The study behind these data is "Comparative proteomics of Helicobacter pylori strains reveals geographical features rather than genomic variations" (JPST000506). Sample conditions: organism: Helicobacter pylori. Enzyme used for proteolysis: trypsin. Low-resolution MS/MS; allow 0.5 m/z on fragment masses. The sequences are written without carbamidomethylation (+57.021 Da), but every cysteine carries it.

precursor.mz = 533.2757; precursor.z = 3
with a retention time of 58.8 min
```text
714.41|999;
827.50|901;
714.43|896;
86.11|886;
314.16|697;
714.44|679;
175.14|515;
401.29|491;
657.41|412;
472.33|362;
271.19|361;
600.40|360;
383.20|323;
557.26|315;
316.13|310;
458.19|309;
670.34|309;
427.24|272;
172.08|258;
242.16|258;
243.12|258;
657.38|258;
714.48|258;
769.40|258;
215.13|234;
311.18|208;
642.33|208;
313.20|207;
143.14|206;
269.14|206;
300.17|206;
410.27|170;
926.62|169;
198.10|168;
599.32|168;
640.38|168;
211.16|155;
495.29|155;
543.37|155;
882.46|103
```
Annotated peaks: 175.14 = y(1) | 198.10 = y(3)^2 | 599.32 = y(5) | 300.17 = y(5)^2 | 714.41 = y(13)^2 | 316.13 = b(6)^2 | 557.26 = b(5)-NH3 | 143.14 = a(2) | 86.11 = immonium L/I
Likeliest peptide: VASRCGGTLPGFGYR, probability 0.98
Modifications: only the fixed ones | Molecular formula: C69H108N22O20S | Calculated monoisotopic mass: 1596.7831 Da | Mass error: +13.9 ppm | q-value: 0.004 | Residues the ladder does not order: V1-A2, S3-G6, G7-P10, G11-F12, G13-Y14